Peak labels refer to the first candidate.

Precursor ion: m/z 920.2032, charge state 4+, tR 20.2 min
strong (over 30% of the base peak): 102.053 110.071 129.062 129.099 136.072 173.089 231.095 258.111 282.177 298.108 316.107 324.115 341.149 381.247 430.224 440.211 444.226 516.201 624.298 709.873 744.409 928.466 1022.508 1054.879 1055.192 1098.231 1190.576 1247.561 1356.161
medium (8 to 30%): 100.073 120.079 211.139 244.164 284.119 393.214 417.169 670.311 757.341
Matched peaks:
y6	757.341
y11	1247.561
y11²⁺	624.298
y25²⁺	1356.161
y29³⁺	1022.508
y30³⁺ +P	1054.879
b3 +AGE	258.111
b5 +EE	516.201
int. GPAD	341.149
int. VAWS	444.226
immonium H	110.071
Peptide: AGEEEPLAVAWSTHGPADLVLTSVGPQHAGTYSC[Propionamide]R
Match confidence: less likely

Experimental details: Cleaved with trypsin. Tandem mass spectra were obtained by HCD.